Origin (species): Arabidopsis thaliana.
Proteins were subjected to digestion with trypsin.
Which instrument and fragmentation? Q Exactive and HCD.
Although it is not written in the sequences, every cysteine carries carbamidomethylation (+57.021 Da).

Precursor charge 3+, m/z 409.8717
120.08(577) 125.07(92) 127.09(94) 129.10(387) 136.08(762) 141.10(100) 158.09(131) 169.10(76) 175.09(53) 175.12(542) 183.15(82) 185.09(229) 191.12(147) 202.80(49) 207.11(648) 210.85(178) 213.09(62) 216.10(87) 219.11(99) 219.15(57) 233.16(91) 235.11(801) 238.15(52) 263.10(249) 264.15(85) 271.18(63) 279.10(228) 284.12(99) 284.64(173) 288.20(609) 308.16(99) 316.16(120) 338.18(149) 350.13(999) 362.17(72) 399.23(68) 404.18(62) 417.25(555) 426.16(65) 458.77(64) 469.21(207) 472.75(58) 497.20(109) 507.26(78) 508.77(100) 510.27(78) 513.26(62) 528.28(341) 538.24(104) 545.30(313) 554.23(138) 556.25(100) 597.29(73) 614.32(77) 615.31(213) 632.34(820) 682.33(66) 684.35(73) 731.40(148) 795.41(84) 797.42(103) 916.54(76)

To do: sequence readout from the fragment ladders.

Given a precursor m/z of 409.8717 and a charge of 3+, the neutral mass equals 1226.593 Da.

Series: y; read from: C-terminus; start: water plus a proton (19.018):
y1 175.12: +156.10 = R
y2 288.20: +113.08 = L/I
y3 417.25: +129.05 = E
y4 545.30: +128.05 = Q
y5 632.34: +87.04 = S
y6 731.40: +99.06 = V
From the end of the y ladder to the whole peptide (MH+): 496.20 = a stretch that the mass alone does not identify

b ions in order from the N-terminus, measured from a proton (1.007):
b2 235.11: +234.10 = tentatively A + Y, or F + S, or H + P, order unknown
b3 350.13: +115.02 = D
b4 497.20: +147.07 = F

Result: (234.10 Da)DFVSQELR, incomplete where a mass is shown. Leu and Ile weigh the same, so both are written L.

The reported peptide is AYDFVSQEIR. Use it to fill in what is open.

AY accounts for the 234.10 gap (calc. 234.100).
Peptide mass: 1226.593 Da (calculated).

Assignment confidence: high
Assigned peaks: y1 at 175.12, y2 at 288.20, y3 at 417.25, y4 at 545.30, y5 at 632.34, y6 at 731.40, b2 at 235.11, b3 at 350.13, b4 at 497.20, y1-NH3 at 158.09, y2-NH3 at 271.18, y3-H2O at 399.23, y4-NH3 at 528.28, y4-H2O^2+ at 264.15, y5-H2O at 614.32, y5-NH3 at 615.31, y5-NH3^2+ at 308.16, a2 at 207.11, a4 at 469.21, int SQ at 216.10, int DF at 263.10, int YD at 279.10, int DFV at 362.17, int YDF at 426.16, immonium F at 120.08, immonium Y at 136.08